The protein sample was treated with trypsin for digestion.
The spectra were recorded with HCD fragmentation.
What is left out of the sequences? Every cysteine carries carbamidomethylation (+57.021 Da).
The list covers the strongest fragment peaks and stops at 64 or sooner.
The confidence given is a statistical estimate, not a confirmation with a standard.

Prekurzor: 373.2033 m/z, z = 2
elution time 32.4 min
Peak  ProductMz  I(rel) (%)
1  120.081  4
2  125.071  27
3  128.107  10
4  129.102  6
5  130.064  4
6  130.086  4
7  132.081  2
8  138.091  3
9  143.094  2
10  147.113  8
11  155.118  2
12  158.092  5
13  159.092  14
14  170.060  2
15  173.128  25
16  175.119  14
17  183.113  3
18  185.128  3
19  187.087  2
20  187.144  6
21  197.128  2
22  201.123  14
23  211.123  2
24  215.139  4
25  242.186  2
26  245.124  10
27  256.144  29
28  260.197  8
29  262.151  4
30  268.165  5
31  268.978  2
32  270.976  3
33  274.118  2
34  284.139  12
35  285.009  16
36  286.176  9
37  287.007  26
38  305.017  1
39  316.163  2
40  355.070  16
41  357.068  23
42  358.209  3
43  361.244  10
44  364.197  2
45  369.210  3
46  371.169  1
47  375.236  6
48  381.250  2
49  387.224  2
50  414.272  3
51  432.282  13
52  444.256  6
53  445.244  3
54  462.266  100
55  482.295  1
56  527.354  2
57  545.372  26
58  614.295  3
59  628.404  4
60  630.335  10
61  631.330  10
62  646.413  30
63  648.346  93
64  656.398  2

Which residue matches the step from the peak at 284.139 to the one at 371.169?
It works out to 87.030, which fits serine (S) (residue mass 87.032).

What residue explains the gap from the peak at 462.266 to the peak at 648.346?
Here the gap is 186.080, a match for tryptophan (W) with its residue mass of 186.079.

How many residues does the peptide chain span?
6 residues long.

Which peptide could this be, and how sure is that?
PWSLSR
Match probability: 0.99

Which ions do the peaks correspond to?
y1 (175.119); y2 (262.151); y3 (375.236); y4 (462.266); y5 (648.346); b2 (284.139); b3 (371.169); y1-17 (158.092); y2-17 (245.124); y3-17 (358.209); y4-18 (444.256); y4-17 (445.244); y5-18 (630.335); y5-17^2 (316.163); a2 (256.144); parent-18^2 (364.197); internal-SL-28 (173.128); internal-SL-18 (183.113); internal-SL (201.123); internal-WS (274.118); imm W (159.092)